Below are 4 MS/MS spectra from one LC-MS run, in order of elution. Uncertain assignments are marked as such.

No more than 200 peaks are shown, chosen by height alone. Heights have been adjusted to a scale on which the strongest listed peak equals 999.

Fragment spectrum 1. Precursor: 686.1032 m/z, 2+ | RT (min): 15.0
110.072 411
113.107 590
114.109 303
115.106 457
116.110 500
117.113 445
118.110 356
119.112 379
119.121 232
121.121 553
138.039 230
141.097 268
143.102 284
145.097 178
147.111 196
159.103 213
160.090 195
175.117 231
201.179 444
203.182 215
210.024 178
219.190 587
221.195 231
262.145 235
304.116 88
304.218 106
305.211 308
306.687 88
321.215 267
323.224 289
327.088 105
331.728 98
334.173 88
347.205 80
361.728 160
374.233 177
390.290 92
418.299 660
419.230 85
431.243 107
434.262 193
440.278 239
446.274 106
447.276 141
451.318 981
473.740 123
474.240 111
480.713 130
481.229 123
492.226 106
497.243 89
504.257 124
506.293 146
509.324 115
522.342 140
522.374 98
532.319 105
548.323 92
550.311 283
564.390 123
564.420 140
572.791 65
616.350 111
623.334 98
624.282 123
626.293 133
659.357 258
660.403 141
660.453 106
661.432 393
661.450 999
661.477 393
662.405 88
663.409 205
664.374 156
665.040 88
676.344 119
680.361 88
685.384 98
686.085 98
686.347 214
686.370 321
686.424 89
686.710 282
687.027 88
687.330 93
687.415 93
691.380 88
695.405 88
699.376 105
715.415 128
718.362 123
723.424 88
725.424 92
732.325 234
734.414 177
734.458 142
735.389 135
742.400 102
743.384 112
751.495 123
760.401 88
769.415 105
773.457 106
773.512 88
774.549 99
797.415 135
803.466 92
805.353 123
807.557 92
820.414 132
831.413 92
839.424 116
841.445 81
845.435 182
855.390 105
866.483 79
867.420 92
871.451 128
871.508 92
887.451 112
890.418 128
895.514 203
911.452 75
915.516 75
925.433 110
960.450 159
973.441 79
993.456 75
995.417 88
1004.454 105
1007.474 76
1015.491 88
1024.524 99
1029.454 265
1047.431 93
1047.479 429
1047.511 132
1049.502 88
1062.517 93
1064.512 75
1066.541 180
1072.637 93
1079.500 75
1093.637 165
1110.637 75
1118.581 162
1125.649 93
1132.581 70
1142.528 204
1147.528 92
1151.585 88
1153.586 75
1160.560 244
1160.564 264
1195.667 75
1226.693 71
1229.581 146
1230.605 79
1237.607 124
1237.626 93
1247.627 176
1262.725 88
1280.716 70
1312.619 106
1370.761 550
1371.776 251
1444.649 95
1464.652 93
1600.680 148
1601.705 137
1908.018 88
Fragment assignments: -
First choice: unidentified

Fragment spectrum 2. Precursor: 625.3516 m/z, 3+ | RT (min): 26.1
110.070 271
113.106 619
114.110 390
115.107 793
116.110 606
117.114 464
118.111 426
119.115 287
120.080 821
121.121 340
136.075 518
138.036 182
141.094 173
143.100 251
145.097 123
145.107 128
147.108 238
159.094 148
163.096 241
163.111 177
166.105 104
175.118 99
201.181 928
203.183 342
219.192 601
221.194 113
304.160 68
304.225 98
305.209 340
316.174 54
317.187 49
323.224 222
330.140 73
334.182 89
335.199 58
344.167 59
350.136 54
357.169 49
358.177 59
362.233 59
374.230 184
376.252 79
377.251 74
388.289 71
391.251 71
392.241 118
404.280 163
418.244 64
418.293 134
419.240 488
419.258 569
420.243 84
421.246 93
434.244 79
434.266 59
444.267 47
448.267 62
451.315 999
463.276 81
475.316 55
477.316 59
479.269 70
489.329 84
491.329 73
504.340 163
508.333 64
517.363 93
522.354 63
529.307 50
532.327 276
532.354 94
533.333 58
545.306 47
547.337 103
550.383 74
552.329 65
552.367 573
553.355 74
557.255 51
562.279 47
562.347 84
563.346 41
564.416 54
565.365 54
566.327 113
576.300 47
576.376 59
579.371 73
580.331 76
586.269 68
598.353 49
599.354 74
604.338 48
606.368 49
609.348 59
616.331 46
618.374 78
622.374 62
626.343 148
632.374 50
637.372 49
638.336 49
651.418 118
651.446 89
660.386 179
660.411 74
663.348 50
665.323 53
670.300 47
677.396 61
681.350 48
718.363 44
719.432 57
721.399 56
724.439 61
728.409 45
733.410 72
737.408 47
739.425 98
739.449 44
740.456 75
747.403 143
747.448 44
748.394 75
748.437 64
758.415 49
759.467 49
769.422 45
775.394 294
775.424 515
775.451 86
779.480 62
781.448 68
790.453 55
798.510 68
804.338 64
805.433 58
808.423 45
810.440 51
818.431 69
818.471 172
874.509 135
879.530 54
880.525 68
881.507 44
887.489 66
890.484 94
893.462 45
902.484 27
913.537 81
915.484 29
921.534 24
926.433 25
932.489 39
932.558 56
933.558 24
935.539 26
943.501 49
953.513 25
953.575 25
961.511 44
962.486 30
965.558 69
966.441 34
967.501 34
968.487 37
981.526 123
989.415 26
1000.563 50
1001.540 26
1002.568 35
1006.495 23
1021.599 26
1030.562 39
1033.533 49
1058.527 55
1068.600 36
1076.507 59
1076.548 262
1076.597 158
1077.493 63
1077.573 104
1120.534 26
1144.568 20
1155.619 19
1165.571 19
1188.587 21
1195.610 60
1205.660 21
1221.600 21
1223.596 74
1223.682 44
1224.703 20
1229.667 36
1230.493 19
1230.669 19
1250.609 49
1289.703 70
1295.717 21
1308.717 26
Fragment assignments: 113.106 is tag reporter, 114.110 is tag reporter, 115.107 is tag reporter, 116.110 is tag reporter, 117.114 is tag reporter, 118.111 is tag reporter, 119.115 is tag reporter, 121.121 is tag reporter, 350.136 is int SDF, 419.258 is b1, 448.267 is y5-H2O++, 451.315 is y1, 504.340 is a2, 552.367 is y2, 651.446 is y3, 660.386 is b3, 663.348 is y9-NH3++, 728.409 is y10++, 758.415 is b4-NH3, 775.424 is b4, 798.510 is y4, 874.509 is b5, 913.537 is y5, 943.501 is b6-H2O, 961.511 is b6, 1000.563 is y6, 1058.527 is b7-H2O, 1076.548 is b7
First choice: [iTRAQ8plex]-NLQDVSDFVTK[iTRAQ8plex] (confidence 98%)
Precursor mass error: -4.1 ppm
Order not fixed by the main ion series: L2-Q3

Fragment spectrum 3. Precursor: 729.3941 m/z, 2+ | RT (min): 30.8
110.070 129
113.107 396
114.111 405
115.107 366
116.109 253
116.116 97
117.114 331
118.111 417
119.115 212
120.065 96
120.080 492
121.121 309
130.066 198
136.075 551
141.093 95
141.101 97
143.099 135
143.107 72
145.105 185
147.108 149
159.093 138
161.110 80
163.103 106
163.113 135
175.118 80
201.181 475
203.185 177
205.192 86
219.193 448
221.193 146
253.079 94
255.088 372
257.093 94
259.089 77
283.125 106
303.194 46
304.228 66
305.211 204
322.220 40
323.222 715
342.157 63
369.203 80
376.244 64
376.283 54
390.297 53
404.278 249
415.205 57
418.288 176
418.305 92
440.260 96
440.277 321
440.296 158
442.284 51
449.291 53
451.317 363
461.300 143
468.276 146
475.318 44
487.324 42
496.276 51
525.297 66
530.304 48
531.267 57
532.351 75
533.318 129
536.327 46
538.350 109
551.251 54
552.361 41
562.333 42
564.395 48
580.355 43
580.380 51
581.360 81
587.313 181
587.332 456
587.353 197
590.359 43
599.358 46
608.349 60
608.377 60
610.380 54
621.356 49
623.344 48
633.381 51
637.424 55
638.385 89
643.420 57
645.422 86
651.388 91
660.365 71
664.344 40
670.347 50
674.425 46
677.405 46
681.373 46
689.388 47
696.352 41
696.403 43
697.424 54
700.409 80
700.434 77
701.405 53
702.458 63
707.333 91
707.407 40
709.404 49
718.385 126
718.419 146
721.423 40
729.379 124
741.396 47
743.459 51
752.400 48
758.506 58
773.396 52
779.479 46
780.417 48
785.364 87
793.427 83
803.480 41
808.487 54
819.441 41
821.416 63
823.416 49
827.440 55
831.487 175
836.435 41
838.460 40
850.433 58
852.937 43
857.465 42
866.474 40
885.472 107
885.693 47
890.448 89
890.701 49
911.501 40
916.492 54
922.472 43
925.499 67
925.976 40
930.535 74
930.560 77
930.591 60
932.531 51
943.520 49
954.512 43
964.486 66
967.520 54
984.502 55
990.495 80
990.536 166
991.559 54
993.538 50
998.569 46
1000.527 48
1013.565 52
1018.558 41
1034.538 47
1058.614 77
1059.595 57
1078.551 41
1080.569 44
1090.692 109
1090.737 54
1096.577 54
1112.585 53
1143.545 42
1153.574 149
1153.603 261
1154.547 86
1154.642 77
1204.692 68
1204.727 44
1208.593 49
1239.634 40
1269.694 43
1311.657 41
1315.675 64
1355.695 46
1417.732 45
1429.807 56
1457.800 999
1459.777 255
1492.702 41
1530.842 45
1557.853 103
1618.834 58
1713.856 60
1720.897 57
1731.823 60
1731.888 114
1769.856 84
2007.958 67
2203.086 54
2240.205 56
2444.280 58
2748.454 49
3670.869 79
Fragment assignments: 113.107 is tag reporter, 114.111 is tag reporter, 115.107 is tag reporter, 116.109 is tag reporter, 116.116 is tag reporter, 117.114 is tag reporter, 118.111 is tag reporter, 119.115 is tag reporter, 121.121 is tag reporter, 136.075 is immonium Y, 175.118 is y1, 305.211 is tag ion, 440.277 is a1, 468.276 is b1, 525.297 is b2, 551.251 is y5, 610.380 is a3, 638.385 is b3, 707.333 is y7, 808.487 is b5, 916.492 is y9-NH3, 990.536 is y10, 1457.800 is precursor
First choice: [iTRAQ8plex]-YGIIGVGMMGR (confidence 55%)

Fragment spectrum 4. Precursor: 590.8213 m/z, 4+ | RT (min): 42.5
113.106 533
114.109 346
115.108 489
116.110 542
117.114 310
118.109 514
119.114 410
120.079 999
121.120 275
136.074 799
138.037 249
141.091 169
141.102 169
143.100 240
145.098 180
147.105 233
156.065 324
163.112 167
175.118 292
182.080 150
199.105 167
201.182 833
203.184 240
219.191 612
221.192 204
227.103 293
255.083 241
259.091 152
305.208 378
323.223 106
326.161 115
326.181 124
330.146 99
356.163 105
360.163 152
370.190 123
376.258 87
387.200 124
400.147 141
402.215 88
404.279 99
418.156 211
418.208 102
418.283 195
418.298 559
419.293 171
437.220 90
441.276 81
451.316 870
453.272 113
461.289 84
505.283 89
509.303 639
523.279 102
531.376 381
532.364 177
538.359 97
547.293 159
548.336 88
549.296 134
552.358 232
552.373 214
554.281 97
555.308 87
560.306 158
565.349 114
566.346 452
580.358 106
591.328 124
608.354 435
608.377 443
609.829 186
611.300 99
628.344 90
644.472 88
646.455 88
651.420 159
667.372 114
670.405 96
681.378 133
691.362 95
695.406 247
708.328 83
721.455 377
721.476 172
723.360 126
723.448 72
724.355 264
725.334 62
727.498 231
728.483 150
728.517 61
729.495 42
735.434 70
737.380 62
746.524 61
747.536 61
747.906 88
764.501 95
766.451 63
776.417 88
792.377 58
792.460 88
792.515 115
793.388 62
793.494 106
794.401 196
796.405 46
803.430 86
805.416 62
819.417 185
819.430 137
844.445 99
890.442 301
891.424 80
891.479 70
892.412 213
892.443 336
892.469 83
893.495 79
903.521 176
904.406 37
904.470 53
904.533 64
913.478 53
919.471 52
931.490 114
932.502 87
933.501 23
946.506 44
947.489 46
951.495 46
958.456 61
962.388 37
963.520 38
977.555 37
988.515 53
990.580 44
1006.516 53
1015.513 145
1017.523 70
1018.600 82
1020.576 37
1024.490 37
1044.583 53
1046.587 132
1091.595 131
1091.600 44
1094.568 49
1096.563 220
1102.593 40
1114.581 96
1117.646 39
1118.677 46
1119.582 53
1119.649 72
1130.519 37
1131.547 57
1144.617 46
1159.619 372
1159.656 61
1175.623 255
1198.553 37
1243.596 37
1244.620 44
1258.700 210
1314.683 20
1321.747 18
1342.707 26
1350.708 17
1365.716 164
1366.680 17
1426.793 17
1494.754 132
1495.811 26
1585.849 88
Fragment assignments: 113.106 is tag reporter, 114.109 is tag reporter, 115.108 is tag reporter, 116.110 is tag reporter, 117.114 is tag reporter, 118.109 is tag reporter, 119.114 is tag reporter, 121.120 is tag reporter, 136.074 is immonium Y, 451.316 is y1, 509.303 is b2, 548.336 is y2-H2O, 566.346 is y2, 608.377 is b3, 681.378 is y3, 721.455 is b4, 844.445 is y4, 946.506 is y15-NH3++, 1015.513 is y6, 1018.600 is b7, 1117.646 is b8, 1130.519 is y7, 1243.596 is y8, 1342.707 is y9
First choice: [iTRAQ8plex]-FGVLAPEVLDGNYDDK[iTRAQ8plex] (confidence 95%)
Precursor mass error: +1.7 ppm
Order not fixed by the main ion series: F1-G2, A5-E7, G11-N12

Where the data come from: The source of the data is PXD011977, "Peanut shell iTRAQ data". Sample origin: Arachis hypogaea. Experimental condition: run type: fraction series; material: shell; extract: high-pH reversed-phase peptide fraction; itraq channels: mixed treatment conditions. The digest was prepared with trypsin. Acquisition was done on TripleTOF 5600.